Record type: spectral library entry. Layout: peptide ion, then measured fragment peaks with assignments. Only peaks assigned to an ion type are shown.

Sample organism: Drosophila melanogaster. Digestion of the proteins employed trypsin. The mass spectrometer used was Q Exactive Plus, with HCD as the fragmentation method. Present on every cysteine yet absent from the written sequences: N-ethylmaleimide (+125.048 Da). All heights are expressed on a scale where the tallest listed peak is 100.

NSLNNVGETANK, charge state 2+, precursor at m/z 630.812
> 129.1025:100.0 [y1-H2O]
> 619.3054:86.6 [y6]
> 946.4579:60.2 [y9]
> 202.0824:51.7 [b2]
> 261.1555:34.7 [y2]
> 315.1664:30.7 [b3]
> 297.1561:28.7 [b3-H2O]
> 433.2388:22.1 [y4]
> 526.2227:19.9 [b5-NH3]
> 184.0712:19.6 [b2-H2O]
> 174.0873:17.6 [a2]
> 147.1128:15.8 [y1]
Confidence: very strong

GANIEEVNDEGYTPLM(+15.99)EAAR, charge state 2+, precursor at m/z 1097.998
> 803.4081:100.0 [y7]
> 1482.6548:69.3 [y13]
> 904.4553:48.2 [y8]
> 1124.5397:43.2 [y10]
> 243.1090:35.4 [b3]
> 1581.7256:28.5 [y14]
> 1418.6549:24.2 [y13-CH4SO]
> 1253.5842:22.4 [y11]
> 739.4096:21.9 [y7-CH4SO]
> 1368.6115:20.4 [y12]
> 1839.8076:19.3 [y16]
> 1710.7667:18.1 [y15]
> 713.3470:18.0 [b7]
> 328.1983:17.9 [a4]
> 614.2777:16.7 [b6]
> 1067.5206:15.4 [y9]
> 356.1927:14.6 [b4]
> 485.2354:14.2 [b5]
> 1060.5424:13.3 [y10-CH4SO]
> 840.4570:12.6 [y8-CH4SO]
> 175.1191:11.7 [y1]
> 468.2091:11.4 [b5-NH3]
> 317.1930:11.3 [y3]
> 1646.7693:11.3 [y15-CH4SO]
> 696.3206:9.2 [b7-NH3]
> 200.1395:9.1 [int NI-CO]
> 246.1560:8.7 [y2]
> 597.2510:8.3 [b6-NH3]
> 446.2358:8.3 [y4]
> 1189.5791:7.7 [y11-CH4SO]
> 1465.6302:7.3 [y13-NH3]
> 467.2244:6.9 [b5-H2O]
> 457.2410:6.8 [a5]
> 228.1345:6.5 [int NI]
> 596.2681:6.4 [b6-H2O]
> 1304.6138:6.2 [y12-CH4SO]
> 1517.7233:6.0 [y14-CH4SO]
> 586.2847:5.9 [a6]
> 1235.5690:5.8 [y11-H2O]
> 695.3359:5.6 [b7-H2O]
> 1775.8196:5.1 [y16-CH4SO]
> 1053.4513:4.7 [b10-H2O]
> 593.2704:4.5 [y5]
> 1071.4554:4.5 [b10]
> 1692.7465:4.3 [y15-H2O]
> 1054.4263:4.1 [b10-NH3]
> 1374.5892:4.0 [b13-H2O]
> 357.1758:3.9 [int NIE]
Confidence: very strong